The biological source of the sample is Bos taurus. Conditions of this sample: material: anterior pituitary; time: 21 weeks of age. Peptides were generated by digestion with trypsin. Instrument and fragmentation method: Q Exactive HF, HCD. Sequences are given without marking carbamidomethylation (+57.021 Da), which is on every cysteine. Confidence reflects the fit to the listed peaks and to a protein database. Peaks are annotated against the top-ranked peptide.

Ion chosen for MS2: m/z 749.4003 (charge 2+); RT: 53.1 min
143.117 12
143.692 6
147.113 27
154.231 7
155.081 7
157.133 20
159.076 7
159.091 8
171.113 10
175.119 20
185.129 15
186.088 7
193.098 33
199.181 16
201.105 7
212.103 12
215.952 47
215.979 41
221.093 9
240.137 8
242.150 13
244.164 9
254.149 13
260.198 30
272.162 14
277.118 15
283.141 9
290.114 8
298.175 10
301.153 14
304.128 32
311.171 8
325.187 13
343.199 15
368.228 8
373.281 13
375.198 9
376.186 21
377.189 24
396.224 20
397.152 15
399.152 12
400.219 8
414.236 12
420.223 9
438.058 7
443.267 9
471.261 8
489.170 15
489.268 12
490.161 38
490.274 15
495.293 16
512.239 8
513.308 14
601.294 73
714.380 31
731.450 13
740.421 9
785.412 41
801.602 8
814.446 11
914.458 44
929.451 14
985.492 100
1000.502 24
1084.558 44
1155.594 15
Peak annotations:
- y(1)+ +R, 175.12
- y(3)+ +AE, 375.20
- y(5)+ +PE, 601.29
- y(6)+ +L, 714.38
- y(7)+ +A, 785.41
- y(8)+ +E, 914.46
- y(9)+ +A, 985.49
- y(10)+ +V, 1084.56
- y(11)+ +A, 1155.59
- b(2)+ +AL, 185.13
- b(3)+ +G, 242.15
- b(4)+ +T, 343.20
- b(5)+ +A, 414.24
- b(6)+ +V, 513.31
- b(4)-H2O+, 325.19
- b(5)-H2O+, 396.22
- b(6)-H2O+, 495.29
- a(2)+, 157.13
- internal LG-CO, 143.12
- internal GT, 159.08
- internal LG, 171.11
- internal LGT-H2O, 254.15
- internal LGT, 272.16
Sequence: ALGTAVAEALPEAER (99%)
Modified residues: none; Molecular formula: C64H108N18O23; Calculated monoisotopic mass: 1496.7835 Da; Mass error: +1.7 ppm; Share of listed intensity explained: 46%; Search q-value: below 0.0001; Protein: Laminin subunit gamma 3 (LAMC3, F1N0T1); Observed mass: 1496.786 Da; Order not fixed by the main ion series: A1-L2, P11-E12, A13-E14